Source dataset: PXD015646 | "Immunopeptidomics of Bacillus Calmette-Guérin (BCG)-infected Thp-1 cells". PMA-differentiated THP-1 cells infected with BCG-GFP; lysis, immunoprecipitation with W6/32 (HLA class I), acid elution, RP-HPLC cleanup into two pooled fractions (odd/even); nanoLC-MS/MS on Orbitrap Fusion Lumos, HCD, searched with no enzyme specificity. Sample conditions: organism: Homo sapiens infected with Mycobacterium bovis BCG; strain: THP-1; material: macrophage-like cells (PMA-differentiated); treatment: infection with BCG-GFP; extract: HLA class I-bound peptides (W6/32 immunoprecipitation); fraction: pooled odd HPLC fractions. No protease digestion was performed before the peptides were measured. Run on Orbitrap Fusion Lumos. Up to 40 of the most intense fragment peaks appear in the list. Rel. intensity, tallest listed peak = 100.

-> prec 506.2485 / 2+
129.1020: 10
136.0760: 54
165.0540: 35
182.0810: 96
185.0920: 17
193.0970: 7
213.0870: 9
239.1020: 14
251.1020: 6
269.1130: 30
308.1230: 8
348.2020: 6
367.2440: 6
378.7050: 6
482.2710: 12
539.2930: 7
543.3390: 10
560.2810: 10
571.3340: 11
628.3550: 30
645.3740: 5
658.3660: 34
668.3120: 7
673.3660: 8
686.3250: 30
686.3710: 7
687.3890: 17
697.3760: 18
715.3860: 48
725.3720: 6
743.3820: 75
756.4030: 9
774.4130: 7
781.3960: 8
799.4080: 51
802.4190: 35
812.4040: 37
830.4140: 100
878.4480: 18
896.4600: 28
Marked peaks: imm Y (136.0760); y1 (182.0810); a2 (185.0920); b2 (213.0870); y2-H2O (251.1020); y2 (269.1130); y3-H2O (308.1230); int PIR (367.2440); b4 (482.2710); b5 (539.2930); int PIRGF (571.3340); int PIRGFG (628.3550); y6-H2O (668.3120); y6 (686.3250); a7 (715.3860); b7-H2O (725.3720); b7 (743.3820); y7-H2O (781.3960); y7 (799.4080); a8 (802.4190); b8-H2O (812.4040); b8 (830.4140); y8-H2O (878.4480); y8 (896.4600)
Leading candidate: DPIRGFGSY
Match confidence: 0.99
Formula: C46H66N12O14
Precursor error: +0.3 ppm
Explained intensity: 78%
Neutral mass: 1010.482 Da
Order not shown by the fragments: F6-G7